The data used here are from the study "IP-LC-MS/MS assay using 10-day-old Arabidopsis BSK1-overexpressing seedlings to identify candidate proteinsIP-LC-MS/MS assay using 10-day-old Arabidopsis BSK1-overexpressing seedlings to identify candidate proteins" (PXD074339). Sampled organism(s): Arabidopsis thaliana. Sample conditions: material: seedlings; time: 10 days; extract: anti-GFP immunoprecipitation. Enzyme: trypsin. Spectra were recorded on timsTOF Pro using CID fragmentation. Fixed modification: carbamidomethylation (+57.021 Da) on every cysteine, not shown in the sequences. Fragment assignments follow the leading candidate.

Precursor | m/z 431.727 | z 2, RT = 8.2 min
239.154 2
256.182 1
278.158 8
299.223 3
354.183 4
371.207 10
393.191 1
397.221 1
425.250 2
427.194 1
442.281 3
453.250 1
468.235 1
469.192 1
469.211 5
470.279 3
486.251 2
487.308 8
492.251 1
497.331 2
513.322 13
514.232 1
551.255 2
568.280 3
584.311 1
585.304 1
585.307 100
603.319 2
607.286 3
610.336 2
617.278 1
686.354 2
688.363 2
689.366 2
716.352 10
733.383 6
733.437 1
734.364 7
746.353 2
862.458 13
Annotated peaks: 278.158 -> y2; 393.191 -> y3; 492.251 -> y4; 607.286 -> y5; 256.182 -> b2; 371.207 -> b3; 470.279 -> b4; 585.304 -> b5; 716.352 -> b6; 746.353 -> y6-NH3; 239.154 -> b2-NH3; 354.183 -> b3-NH3; 453.250 -> b4-NH3; 568.280 -> b5-NH3; 442.281 -> a4; 862.458 -> precursor
ID: VRDVDMK (confident)
Modified residues: none; Theoretical neutral mass: 861.4378 Da; Intensity explained: 28%; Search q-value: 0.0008; Stretches of unproven order: V1-R2